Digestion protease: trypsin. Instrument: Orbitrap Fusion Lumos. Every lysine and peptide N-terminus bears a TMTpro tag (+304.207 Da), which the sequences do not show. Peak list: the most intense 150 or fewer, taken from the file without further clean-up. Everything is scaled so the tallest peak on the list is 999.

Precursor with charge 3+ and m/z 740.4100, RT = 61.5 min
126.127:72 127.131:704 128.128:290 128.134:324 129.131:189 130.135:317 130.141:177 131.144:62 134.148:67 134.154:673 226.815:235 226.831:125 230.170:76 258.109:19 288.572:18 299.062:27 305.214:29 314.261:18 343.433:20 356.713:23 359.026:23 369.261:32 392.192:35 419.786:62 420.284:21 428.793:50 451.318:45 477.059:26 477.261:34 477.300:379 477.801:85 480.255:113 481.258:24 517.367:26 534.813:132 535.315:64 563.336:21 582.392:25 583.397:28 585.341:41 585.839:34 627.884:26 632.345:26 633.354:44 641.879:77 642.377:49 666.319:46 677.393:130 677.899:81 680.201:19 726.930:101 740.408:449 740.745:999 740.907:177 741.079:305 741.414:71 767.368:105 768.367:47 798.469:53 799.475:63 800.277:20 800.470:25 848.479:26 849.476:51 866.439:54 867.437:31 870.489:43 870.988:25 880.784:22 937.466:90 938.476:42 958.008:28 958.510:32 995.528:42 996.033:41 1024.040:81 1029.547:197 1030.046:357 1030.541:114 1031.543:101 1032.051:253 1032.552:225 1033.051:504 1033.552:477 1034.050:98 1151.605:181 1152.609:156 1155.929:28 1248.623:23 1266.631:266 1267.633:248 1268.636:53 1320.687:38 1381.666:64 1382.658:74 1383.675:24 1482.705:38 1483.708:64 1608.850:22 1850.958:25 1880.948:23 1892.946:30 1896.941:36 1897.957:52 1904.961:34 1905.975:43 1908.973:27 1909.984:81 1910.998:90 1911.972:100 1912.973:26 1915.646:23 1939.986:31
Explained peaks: y4 = 480.255, y6 = 666.319, y7 = 767.368, y8 = 866.439, y9 = 937.466, y11 = 1151.605, y12 = 1266.631, y13 = 1381.666, y14 = 1482.705, b1^2 = 369.261, b2^2 = 419.786, b3^2 = 477.300, b4^2 = 534.813, b5^2 = 585.341, b6^2 = 641.879, b7^2 = 677.393, b8^2 = 726.930, b11^2 = 870.489, y3-NH3 = 392.192, y12-H2O = 1248.623, prec^3 = 740.408, internal GEA = 258.109, whole tag = 305.214, tag reporter = 126.127, tag reporter = 127.131, tag reporter = 128.128, tag reporter = 128.134, tag reporter = 129.131, tag reporter = 130.135, tag reporter = 130.141, tag reporter = 131.144, tag reporter = 134.148, tag reporter = 134.154, b2^2 M+1 = 420.284, b3^2 M+1 = 477.801, y4 M+1 = 481.258, b4^2 M+1 = 535.315, b5^2 M+1 = 585.839, b6^2 M+1 = 642.377, b7^2 M+1 = 677.899, prec^3 M+1 = 740.745, prec^3 M+2 = 741.079, prec^3 M+3 = 741.414, y7 M+1 = 768.367, y8 M+1 = 867.437, b11^2 M+1 = 870.988, y9 M+1 = 938.476, y11 M+1 = 1152.609, y12 M+1 = 1267.633, y12 M+2 = 1268.636, y13 M+1 = 1382.658, y14 M+1 = 1483.708
Best match: KTN(+0.98)DTLAVTGEAFSR (99%)
PTMs: deamidation on N3 | Molecular formula: C84[13C]14H161N21[15N]4O32 | Monoisotopic mass: 2218.2091 Da | Bonds covered: 10 of 14 | Residues the ladder does not order: G10-E11, A12-R15